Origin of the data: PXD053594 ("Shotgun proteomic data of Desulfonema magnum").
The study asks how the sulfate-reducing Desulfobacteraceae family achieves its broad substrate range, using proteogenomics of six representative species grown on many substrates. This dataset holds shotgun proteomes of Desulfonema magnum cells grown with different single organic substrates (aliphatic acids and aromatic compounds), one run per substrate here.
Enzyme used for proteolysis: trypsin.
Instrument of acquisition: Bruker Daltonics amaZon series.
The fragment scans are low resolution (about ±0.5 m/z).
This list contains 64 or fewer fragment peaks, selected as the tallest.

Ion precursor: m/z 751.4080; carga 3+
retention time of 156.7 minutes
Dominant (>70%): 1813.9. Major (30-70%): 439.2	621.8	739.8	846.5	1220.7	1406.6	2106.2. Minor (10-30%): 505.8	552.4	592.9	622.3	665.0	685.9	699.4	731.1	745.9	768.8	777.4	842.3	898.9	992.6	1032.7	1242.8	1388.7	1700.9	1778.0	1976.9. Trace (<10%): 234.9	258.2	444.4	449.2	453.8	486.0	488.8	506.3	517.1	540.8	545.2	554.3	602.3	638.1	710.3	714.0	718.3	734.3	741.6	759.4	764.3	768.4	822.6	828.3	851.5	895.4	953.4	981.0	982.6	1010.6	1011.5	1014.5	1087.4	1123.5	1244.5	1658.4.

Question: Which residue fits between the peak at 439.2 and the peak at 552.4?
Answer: The two peaks differ by 113.2; this matches leucine or isoleucine (L/I), residue mass 113.1.

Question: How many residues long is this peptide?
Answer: Length: 19 residues.

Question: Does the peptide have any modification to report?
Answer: None to report.

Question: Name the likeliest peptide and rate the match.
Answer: LINVHSASTSPLWFFLYEK (confidence 0.99)

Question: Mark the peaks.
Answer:
- 439.2: y3
- 552.4: y4
- 699.4: y5
- 846.5: y6
- 1032.7: y7
- 517.1: y7 2+
- 1242.8: y9
- 621.8: y9 2+
- 759.4: y12 2+
- 638.1: y16 3+
- 714.0: y18 3+
- 822.6: b8
- 1010.6: b10
- 505.8: b10 2+
- 554.3: b11 2+
- 1220.7: b12
- 1406.6: b13
- 777.4: b14 2+
- 1700.9: b15
- 1813.9: b16
- 1976.9: b17
- 2106.2: b18
- 258.2: y2-H2O
- 1014.5: y7-H2O
- 718.3: b7-NH3
- 992.6: b10-H2O
- 545.2: b11-H2O 2+
- 1388.7: b13-H2O
- 768.4: b14-H2O 2+
- 842.3: b15-H2O 2+ or b15-NH3 2+
- 745.9: prec-H2O 3+
- 1011.5: b10 isotope

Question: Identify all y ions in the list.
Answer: y3, y4, y5, y6, y7, y9, y12, y16 and y18.

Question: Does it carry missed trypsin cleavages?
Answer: No, none.

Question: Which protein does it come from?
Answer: Formylmethanofuran dehydrogenase subunit E domain-containing protein (dnm_057640, A0A975BQA2), residues 109 to 127.